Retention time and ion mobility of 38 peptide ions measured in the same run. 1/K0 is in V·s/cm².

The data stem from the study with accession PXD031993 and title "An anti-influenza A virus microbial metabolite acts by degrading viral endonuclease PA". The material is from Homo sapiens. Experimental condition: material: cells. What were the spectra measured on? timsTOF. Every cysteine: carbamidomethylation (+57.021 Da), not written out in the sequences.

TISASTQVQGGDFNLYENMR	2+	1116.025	53.6	1.224
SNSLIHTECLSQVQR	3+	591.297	29.5	0.829
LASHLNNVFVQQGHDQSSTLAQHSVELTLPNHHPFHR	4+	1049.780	42.6	1.227
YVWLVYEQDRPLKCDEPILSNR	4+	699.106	58.7	0.952
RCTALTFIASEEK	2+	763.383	37.3	1.048
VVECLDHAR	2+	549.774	9.8	0.893
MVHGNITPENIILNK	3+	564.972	44.5	0.801
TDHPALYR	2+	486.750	10.3	0.843
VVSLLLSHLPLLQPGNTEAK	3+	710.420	78.4	0.998
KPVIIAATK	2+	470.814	12.5	0.825
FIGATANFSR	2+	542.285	32.7	0.887
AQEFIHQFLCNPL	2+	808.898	72.9	1.069
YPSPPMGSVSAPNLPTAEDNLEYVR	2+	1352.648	65.1	1.342
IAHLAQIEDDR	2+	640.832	21.1	0.957
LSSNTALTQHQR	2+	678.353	8.6	1.027
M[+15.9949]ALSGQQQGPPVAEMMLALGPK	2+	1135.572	79.4	1.275
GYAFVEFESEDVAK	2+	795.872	55.9	1.058
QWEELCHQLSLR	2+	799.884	24.2	1.063
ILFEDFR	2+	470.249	54.6	0.846
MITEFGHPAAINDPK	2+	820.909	33.2	1.099
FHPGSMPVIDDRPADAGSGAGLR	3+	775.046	38.4	0.950
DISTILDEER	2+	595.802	50.2	0.925
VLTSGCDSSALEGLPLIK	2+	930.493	66.8	1.147
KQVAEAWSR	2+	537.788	10.7	0.880
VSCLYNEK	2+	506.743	13.3	0.859
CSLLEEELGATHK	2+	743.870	39.8	1.042
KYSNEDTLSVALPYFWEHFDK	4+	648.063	78.0	0.917
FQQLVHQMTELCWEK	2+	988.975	54.4	1.194
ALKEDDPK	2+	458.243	6.7	0.827
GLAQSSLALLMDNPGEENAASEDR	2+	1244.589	69.5	1.331
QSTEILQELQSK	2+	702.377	43.6	0.995
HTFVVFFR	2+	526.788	50.7	0.895
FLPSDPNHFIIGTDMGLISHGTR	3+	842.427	66.4	1.111
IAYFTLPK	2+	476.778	52.7	0.837
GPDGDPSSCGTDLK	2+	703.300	11.7	0.965
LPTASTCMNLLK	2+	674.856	47.5	1.006
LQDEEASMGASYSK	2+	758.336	18.6	1.002
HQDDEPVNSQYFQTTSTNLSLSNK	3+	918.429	44.3	0.994